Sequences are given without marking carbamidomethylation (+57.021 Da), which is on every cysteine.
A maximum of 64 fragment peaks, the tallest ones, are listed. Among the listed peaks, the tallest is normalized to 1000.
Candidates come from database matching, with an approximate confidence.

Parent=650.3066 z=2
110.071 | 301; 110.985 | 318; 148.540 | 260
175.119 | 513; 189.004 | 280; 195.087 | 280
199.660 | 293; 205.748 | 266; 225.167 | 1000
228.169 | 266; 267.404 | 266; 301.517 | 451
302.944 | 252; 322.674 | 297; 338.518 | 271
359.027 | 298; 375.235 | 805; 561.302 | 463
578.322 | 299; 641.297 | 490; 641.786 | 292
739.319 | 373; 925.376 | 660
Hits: {"HGRDGTDADLSR": "very likely, 90%"}
Mods: none
Formula: C50H82N20O21
Error: +1.8 ppm
Explained intensity: 46%
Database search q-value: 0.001
Residues whose order the peaks leave open: H1-G2, R3-D7, A8-D9, L10-S11
Interpreted peaks:
110.071 | 301 = immonium H; 110.985 | 318 = n/a; 148.540 | 260 = n/a
175.119 | 513 = y1; 189.004 | 280 = n/a; 195.087 | 280 = b2
199.660 | 293 = n/a; 205.748 | 266 = n/a; 225.167 | 1000 = n/a
228.169 | 266 = n/a; 267.404 | 266 = n/a; 301.517 | 451 = n/a
302.944 | 252 = n/a; 322.674 | 297 = n/a; 338.518 | 271 = n/a
359.027 | 298 = n/a; 375.235 | 805 = y3; 561.302 | 463 = y5
578.322 | 299 = n/a; 641.297 | 490 = precursor-18^2; 641.786 | 292 = precursor-17^2
739.319 | 373 = b7; 925.376 | 660 = b9

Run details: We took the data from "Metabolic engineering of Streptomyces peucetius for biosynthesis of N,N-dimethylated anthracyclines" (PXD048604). Source organism: Streptomyces peucetius subsp. caesius. enzyme=trypsin. Instrument and fragmentation method: Q Exactive HF, HCD.